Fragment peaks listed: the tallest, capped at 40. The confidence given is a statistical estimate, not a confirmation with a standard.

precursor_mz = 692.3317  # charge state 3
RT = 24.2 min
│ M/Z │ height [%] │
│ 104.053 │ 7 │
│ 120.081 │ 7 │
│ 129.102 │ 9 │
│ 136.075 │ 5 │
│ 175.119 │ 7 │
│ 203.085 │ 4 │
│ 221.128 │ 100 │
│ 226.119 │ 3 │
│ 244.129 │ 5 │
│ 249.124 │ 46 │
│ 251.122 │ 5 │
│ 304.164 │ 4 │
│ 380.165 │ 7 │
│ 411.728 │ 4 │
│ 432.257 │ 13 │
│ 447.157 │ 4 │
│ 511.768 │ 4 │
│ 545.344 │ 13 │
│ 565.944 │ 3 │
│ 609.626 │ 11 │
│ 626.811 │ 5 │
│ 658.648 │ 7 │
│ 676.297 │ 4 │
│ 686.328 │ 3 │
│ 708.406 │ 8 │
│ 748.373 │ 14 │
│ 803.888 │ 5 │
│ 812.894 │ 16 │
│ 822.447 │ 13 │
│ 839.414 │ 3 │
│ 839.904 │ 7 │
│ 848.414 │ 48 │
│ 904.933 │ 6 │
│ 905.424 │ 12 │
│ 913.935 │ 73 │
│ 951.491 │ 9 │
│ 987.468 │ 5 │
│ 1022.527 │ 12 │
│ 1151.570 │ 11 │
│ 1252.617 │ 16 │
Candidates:
#1 TFMAEDKTEAENYIKER, very strong
Calculated mass: 2073.9677 Da; Cleavages seen: 15 of 16; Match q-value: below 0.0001; Source protein: Redoxin domain protein (Celly_2267, F0RG96); Position in protein: 180-196; Species: Cellulophaga lytica; Precursor neutral mass: 2073.973 Da; Order not fixed by the main ion series: D6-K7
Ion assignments:
| m/z | ion |
|---|---|
| 175.119 | y1 |
| 304.164 | y2 |
| 432.257 | y3 |
| 545.344 | y4 |
| 708.406 | y5 |
| 822.447 | y6 |
| 411.728 | y6++ |
| 951.491 | y7 |
| 1022.527 | y8 |
| 511.768 | y8++ |
| 1151.570 | y9 |
| 1252.617 | y10 |
| 626.811 | y10++ |
| 748.373 | y12++ |
| 812.894 | y13++ |
| 848.414 | y14++ |
| 565.944 | y14+++ |
| 913.935 | y15++ |
| 609.626 | y15+++ |
| 987.468 | y16++ |
| 658.648 | y16+++ |
| 249.124 | b2 |
| 380.165 | b3 |
| 803.888 | y13-H2O++ |
| 839.414 | y14-H2O++ |
| 839.904 | y14-NH3++ |
| 904.933 | y15-H2O++ |
| 905.424 | y15-NH3++ |
| 221.128 | a2 |
| 686.328 | prec-H2O+++ |
| 203.085 | internal MA |
| 244.129 | internal DK |
| 447.157 | internal MAED |
| 104.053 | imm. M |
| 120.081 | imm. F |
| 136.075 | imm. Y |

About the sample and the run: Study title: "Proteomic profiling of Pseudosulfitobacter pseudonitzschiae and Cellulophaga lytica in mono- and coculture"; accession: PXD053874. Organisms in this study: Cellulophaga lytica and Pseudosulfitobacter pseudonitzschiae. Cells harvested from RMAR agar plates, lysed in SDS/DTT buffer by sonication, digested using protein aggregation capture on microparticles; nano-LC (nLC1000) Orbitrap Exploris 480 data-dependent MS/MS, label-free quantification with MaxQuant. Protease: trypsin. Measured on Orbitrap Exploris 480 (HCD).